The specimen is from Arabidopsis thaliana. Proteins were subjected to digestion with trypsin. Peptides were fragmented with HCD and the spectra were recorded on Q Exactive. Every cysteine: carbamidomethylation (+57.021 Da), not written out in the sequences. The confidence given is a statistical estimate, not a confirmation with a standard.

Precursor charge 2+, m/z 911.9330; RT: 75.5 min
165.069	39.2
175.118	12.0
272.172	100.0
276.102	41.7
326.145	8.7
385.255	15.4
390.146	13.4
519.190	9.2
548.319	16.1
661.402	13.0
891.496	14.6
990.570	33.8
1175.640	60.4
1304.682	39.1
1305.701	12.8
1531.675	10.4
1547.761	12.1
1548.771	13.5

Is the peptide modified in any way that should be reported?
Yes, report oxidation on M1.

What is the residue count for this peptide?
15 residues in total.

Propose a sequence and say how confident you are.
M(ox)QNEEGQVTELYIPR
Probability: 99%

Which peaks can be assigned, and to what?
175.118 y1; 272.172 y2; 276.102 b2; 326.145 b3-CH4SO; 385.255 y3; 390.146 b3; 519.190 b4; 548.319 y4; 661.402 y5; 891.496 y7; 990.570 y8; 1175.640 y10; 1304.682 y11; 1547.761 y13; 1548.771 y13 M+1

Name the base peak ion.
The signal at m/z 272.172 corresponds to y2, namely the last 2 residues (PR), charge 1+.